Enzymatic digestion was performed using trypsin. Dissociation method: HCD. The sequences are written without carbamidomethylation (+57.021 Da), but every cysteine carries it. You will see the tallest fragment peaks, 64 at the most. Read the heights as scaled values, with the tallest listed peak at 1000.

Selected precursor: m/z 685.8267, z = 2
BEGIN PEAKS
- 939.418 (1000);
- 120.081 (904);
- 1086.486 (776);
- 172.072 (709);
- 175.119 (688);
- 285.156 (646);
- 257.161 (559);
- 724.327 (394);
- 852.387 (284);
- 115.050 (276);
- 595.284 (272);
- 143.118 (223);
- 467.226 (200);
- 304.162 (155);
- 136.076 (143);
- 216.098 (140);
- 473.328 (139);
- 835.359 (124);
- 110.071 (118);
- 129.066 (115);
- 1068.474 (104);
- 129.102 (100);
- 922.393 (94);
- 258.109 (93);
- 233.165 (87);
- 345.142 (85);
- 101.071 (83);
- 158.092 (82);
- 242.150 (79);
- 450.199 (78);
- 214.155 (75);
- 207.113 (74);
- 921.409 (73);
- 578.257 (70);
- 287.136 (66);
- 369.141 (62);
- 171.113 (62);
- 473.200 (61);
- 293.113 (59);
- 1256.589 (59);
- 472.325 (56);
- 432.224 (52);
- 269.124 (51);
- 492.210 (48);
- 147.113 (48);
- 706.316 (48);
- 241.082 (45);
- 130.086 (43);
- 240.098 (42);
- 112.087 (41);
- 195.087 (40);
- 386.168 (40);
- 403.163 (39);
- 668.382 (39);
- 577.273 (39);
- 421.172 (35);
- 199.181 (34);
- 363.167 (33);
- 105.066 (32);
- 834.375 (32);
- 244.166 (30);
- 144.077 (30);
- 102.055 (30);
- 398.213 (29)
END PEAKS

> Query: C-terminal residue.
That is arginine (R).

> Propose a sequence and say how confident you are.
(carb)-AGLFSQEQYER
Est. probability: 0.99

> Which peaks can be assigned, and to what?
175.119 y1 +R, 304.162 y2 +E, 467.226 y3 +Y, 595.284 y4 +Q, 724.327 y5 +E, 852.387 y6 +Q, 939.418 y7 +S, 1086.486 y8 +F, 1256.589 y10 +GL, 115.050 b1 +(carb)-A, 172.072 b2 +G, 285.156 b3 +L, 432.224 b4 +F, 158.092 y1-NH3, 287.136 y2-NH3, 450.199 y3-NH3, 577.273 y4-H2O, 578.257 y4-NH3, 706.316 y5-H2O, 834.375 y6-H2O, 835.359 y6-NH3, 921.409 y7-H2O, 922.393 y7-NH3, 1068.474 y8-H2O, 144.077 a2, 257.161 a3, 143.118 internal GL-CO, 171.113 internal GL, 216.098 internal SQ, 240.098 internal QE-H2O, 258.109 internal QE, 293.113 internal YE, 345.142 internal SQE, 363.167 internal FSQ, 386.168 internal QEQ, 403.163 internal EQY-H2O, 421.172 internal EQY, 473.200 internal SQEQ, 492.210 internal FSQE, 101.071 Q immonium, 102.055 E immonium, 112.087 R-NH3 immonium, 120.081 F immonium, 136.076 Y immonium

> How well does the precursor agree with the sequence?
Calc. m/z 685.8204, error +9.2 ppm.

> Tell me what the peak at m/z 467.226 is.
The peak at m/z 467.226 is y3: the last 3 residues (YER), charge 1+.